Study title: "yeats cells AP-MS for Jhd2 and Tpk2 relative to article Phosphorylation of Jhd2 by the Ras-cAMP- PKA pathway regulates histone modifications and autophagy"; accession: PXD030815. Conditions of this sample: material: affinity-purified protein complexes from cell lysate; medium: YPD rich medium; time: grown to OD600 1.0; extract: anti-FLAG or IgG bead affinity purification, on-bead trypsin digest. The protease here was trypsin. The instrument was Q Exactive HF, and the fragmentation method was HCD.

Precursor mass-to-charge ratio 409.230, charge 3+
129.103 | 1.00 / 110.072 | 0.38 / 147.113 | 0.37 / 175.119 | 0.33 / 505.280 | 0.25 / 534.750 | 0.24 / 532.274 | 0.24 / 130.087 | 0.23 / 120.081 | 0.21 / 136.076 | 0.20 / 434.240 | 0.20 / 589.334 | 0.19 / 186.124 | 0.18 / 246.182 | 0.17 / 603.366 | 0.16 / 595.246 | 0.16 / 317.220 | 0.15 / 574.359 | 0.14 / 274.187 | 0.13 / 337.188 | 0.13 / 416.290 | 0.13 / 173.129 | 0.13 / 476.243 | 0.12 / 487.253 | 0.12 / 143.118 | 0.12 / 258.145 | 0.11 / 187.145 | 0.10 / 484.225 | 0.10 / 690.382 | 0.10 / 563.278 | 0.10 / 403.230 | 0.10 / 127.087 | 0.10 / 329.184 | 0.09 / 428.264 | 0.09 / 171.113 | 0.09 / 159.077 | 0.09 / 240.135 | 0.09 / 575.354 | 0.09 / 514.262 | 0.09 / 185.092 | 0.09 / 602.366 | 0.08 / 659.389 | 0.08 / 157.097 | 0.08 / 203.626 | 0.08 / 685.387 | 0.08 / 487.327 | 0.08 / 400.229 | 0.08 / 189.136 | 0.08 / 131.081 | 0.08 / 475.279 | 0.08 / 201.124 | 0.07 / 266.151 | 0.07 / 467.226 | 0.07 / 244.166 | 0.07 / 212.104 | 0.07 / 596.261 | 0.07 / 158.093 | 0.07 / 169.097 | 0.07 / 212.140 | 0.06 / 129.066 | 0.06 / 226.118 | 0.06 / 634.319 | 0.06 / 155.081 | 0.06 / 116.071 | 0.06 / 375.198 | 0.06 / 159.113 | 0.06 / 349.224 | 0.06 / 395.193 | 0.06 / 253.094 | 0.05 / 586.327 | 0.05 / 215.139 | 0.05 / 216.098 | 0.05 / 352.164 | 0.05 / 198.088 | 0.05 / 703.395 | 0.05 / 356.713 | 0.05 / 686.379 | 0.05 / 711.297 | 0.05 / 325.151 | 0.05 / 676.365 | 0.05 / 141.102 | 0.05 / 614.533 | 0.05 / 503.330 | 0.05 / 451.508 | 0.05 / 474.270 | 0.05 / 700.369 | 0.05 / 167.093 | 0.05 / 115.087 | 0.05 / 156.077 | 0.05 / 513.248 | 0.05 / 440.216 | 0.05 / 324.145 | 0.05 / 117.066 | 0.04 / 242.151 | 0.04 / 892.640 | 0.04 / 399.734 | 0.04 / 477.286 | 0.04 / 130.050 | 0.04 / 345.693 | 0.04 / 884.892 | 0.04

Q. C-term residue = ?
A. Lysine, i.e. K.

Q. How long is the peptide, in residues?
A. The peptide has 12 residues.

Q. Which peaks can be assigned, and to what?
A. 147.113 [y1] | 246.182 [y2] | 317.220 [y3] | 159.113 [y3(2+)] | 416.290 [y4] | 487.327 [y5] | 244.166 [y5(2+)] | 574.359 [y6] | 703.395 [y7] | 258.145 [b2] | 129.103 [y1-18] | 130.087 [y1-17] | 685.387 [y7-18] | 686.379 [y7-17] | 240.135 [b2-18] | 337.188 [b3-18] | 169.097 [b3-18(2+)] | 434.240 [b4-18] | 505.280 [b5-18] | 634.319 [b6-18] | 403.230 [parent-18(3+)] | 242.151 [int(AVA)] | 266.151 [int(PPA)] | 329.184 [int(SAVA)] | 395.193 [int(PPAE)]

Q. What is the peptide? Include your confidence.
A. EKPPAESAVAVK
Confidence: 0.99